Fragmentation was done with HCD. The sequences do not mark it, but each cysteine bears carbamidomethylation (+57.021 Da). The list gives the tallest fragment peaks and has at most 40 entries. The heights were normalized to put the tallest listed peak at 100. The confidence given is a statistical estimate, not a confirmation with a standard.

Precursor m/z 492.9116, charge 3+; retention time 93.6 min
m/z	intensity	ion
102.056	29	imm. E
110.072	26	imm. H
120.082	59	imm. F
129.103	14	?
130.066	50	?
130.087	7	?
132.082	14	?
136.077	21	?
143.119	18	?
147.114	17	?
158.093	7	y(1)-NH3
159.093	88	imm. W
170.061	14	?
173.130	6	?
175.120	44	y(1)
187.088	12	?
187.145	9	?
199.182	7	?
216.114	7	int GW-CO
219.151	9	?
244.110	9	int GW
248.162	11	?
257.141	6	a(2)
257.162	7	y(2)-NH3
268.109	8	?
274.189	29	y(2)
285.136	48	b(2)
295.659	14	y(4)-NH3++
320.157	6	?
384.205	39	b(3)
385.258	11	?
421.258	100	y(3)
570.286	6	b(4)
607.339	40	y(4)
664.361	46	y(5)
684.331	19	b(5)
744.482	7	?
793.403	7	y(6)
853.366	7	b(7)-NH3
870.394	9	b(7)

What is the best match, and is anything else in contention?
1. FHVWNEGWFVR 99%

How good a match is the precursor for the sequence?
Theory gives m/z 492.9106; the error is then +2.1 ppm.

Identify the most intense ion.
That's y(3) at m/z 421.258, in other words the last 3 residues (FVR), charge 1+.